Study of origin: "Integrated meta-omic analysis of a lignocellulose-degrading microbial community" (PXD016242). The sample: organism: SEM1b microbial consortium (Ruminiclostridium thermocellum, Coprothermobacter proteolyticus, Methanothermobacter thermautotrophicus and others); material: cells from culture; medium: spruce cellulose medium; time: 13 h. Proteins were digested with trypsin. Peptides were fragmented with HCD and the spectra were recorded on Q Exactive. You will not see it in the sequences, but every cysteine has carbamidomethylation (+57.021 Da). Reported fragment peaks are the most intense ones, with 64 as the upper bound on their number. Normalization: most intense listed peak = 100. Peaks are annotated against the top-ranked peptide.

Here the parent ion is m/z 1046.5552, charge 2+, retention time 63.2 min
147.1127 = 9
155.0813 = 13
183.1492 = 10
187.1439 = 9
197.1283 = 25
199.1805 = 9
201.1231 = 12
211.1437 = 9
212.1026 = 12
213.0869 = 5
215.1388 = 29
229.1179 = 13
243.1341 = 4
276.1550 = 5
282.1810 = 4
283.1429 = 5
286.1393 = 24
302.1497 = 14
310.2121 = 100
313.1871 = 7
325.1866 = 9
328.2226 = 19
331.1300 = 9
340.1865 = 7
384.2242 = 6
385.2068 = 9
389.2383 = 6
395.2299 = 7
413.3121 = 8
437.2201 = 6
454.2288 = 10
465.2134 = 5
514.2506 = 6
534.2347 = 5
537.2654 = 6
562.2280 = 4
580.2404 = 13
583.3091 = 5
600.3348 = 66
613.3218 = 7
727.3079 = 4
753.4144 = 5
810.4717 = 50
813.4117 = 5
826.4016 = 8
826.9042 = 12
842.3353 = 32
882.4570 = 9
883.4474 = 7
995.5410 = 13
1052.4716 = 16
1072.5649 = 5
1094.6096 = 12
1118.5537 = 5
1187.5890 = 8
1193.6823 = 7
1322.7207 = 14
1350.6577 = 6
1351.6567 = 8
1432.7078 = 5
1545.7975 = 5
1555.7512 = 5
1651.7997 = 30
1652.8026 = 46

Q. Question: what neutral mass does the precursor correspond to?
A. 2091.096 Da = 2 × (m/z − 1.00728).

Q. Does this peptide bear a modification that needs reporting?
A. No modification to report.

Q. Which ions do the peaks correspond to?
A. 147.1127 y1, 155.0813 internal-PG, 183.1492 internal-IP-CO, 187.1439 a2, 197.1283 b2-H2O, 211.1437 internal-IP, 212.1026 internal-PN, 213.0869 internal-DP, 215.1388 b2, 243.1341 internal-LE, 276.1550 y2, 302.1497 internal-PGF, 310.2121 b3-H2O, 325.1866 internal-IPN, 328.2226 b3, 389.2383 y3, 454.2288 internal-PNLE, 465.2134 internal-PGFY, 580.2404 internal-PGFYD, 583.3091 y5-NH3, 600.3348 y5, 727.3079 internal-PGFYDF, 810.4717 y7, 826.4016 y14^2, 826.9042 y14^2 13C, 1072.5649 y9, 1187.5890 y10, 1350.6577 y11, 1351.6567 y11 13C, 1651.7997 y14, 1652.8026 y14 13C

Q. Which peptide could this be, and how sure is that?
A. LTIIPGFYDFDPIPNLEK, 0.99

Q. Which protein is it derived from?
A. Glycosyltransferase 28 domain-containing protein (Cthe_0314, A3DC73, Acetivibrio thermocellus), residues 171 to 188.

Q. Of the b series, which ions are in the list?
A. b2 and b3.

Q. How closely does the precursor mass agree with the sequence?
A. The mass error is +1.4 ppm, as the calculated m/z is 1046.5537.